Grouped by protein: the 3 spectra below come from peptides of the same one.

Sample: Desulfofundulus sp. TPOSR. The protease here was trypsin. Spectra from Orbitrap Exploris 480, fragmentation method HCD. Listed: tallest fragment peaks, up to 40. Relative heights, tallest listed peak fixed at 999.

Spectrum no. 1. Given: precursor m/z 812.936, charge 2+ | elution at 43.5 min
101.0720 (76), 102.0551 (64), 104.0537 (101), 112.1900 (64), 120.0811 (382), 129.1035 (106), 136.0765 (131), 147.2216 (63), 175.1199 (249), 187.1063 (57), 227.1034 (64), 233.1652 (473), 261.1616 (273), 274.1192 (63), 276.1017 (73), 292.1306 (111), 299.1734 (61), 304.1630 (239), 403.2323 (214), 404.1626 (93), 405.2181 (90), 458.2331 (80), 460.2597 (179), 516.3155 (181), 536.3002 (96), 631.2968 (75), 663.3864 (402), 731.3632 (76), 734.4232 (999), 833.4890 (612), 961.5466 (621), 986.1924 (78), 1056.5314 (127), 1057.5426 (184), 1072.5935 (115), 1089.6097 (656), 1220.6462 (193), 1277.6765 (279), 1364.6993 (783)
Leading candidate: LFSGMQQVAFLVER (prob. 0.99)
Fragment assignments:
imm. Q: 101.0720
imm. E: 102.0551
imm. M: 104.0537
imm. F: 120.0811
y1: 175.1199
a2: 233.1652
b2: 261.1616
int FSG-H2O: 274.1192
int SGM: 276.1017
int FSG: 292.1306
int QVA: 299.1734
y2: 304.1630
y3: 403.2323
int SGMQ: 404.1626
b4: 405.2181
y4: 516.3155
y9-H2O^2+: 536.3002
y5: 663.3864
y6: 734.4232
y7: 833.4890
y8: 961.5466
y9-NH3: 1072.5935
y9: 1089.6097
y10: 1220.6462
y11: 1277.6765
y12: 1364.6993

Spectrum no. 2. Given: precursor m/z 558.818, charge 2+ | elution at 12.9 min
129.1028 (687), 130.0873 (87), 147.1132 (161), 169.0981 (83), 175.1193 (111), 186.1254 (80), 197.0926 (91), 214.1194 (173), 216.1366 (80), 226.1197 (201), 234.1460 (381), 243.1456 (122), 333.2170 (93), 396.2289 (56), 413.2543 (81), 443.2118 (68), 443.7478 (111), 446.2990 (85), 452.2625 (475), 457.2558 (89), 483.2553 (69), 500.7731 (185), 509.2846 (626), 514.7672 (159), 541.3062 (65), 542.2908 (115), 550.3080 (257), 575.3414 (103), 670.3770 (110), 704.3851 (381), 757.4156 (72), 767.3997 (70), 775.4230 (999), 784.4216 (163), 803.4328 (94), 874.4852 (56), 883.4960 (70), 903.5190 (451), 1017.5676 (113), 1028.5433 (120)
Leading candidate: VNKAEELVSK (prob. 0.99)
Fragment assignments:
y1-H2O: 129.1028
y1-NH3: 130.0873
y1: 147.1132
a2: 186.1254
b2-NH3: 197.0926
b2: 214.1194
y2-H2O: 216.1366
y2: 234.1460
int NK: 243.1456
y3: 333.2170
b4-NH3: 396.2289
b4: 413.2543
int AEEL: 443.2118
y8-NH3^2+: 443.7478
y4: 446.2990
y8^2+: 452.2625
y9-NH3^2+: 500.7731
y9^2+: 509.2846
b5: 542.2908
precursor-NH3^2+: 550.3080
y5: 575.3414
y6: 704.3851
y7-H2O: 757.4156
b7-NH3: 767.3997
y7: 775.4230
b7: 784.4216
b8: 883.4960
y8: 903.5190
y9: 1017.5676

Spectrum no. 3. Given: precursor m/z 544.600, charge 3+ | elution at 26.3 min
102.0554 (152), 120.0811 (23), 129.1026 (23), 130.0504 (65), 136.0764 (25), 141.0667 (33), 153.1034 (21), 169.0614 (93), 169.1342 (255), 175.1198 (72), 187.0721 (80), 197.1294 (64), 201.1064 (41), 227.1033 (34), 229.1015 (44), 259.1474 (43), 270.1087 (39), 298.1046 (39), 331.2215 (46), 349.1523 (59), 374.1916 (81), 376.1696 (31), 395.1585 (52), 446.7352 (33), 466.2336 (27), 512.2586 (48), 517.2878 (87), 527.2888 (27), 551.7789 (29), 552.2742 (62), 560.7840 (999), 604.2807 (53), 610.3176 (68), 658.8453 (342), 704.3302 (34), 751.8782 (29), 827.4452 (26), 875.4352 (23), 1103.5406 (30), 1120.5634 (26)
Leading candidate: EGEPVPMFIDGERR (prob. 0.99)
Fragment assignments:
a1: 102.0554
imm. F: 120.0811
b2-H2O: 169.0614
int PV-CO: 169.1342
y1: 175.1198
b2: 187.0721
int PV: 197.1294
int PM-CO: 201.1064
int EP: 227.1033
int PM: 229.1015
y4^2+: 259.1474
b3-H2O: 298.1046
y2: 331.2215
int PMF: 376.1696
b4-H2O: 395.1585
y7^2+: 446.7352
y8^2+: 512.2586
y4: 517.2878
y9-H2O^2+: 551.7789
y9-NH3^2+: 552.2742
y9^2+: 560.7840
int PMFID: 604.2807
y10^2+: 610.3176
y11^2+: 658.8453
y13^2+: 751.8782
y7-NH3: 875.4352
y9-NH3: 1103.5406
y9: 1120.5634

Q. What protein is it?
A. Tetratricopeptide repeat-containing protein (SAMN02745219_01512, A0A1M6FQ53, Desulfofundulus thermosubterraneus).

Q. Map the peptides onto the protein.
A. VNKAEELVSK (3-12), LFSGMQQVAFLVER (191-204), EGEPVPMFIDGERR (310-323).

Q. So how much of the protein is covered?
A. The covered part amounts to 38 of 627 residues (6%).